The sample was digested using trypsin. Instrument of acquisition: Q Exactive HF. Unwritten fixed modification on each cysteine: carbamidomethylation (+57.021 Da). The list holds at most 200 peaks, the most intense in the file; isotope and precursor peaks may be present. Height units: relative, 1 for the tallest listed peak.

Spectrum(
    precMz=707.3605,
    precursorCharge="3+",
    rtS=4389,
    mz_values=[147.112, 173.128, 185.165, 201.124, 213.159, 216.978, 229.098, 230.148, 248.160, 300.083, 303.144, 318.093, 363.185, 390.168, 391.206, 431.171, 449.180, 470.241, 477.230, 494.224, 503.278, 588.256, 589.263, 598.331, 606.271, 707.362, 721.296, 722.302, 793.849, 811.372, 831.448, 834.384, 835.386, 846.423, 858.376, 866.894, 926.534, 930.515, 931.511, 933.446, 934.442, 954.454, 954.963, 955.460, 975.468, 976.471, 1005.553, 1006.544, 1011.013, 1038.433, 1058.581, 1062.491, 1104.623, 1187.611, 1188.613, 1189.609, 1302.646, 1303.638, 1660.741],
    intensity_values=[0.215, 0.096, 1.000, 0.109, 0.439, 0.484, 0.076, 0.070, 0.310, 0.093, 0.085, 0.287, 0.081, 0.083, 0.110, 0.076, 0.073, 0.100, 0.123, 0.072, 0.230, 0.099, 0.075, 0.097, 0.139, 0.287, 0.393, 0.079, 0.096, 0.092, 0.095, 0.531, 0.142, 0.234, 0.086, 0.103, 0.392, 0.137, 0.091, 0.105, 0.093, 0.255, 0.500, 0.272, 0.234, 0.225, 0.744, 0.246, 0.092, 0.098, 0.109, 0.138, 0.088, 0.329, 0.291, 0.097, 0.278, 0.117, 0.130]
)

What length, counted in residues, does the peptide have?
Its length is 18 residues.

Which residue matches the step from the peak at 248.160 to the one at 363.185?
The separation is 115.025, consistent with aspartate (D) at residue mass 115.027.

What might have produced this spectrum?
VLAYRPMVQEVLDENDTK (prob. 99%)

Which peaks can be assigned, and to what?
147.11 y1, 185.17 a2, 213.16 b2, 229.10 PM internal, 230.15 y2-H2O, 248.16 y2, 363.19 y3, 391.21 AYR internal, 477.23 y4, 588.26 y5-H2O, 589.26 y5-H2O isotope, 606.27 y5, 707.36 parent 3+, 721.30 y6, 722.30 y6 isotope, 831.45 b7, 834.38 y7, 835.39 y7 isotope, 930.52 b8, 931.51 b8 isotope, 933.45 y8, 934.44 y8 isotope, 954.45 y16 2+, 954.96 y16 2+ isotope, 955.46 y16 2+ 2nd isotope, 1011.01 y17 2+, 1058.58 b9, 1062.49 y9, 1187.61 b10, 1188.61 b10 isotope, 1189.61 b10 2nd isotope
Further peaks fit a co-eluting peptide: DSDIKSYNDIAGHSTQVVQGNTTVPMLQKFNK, charge 5, m/z 707.96; its peaks: 318.09 b3, 1005.55 y8, 1038.43 b9, 1104.62 y9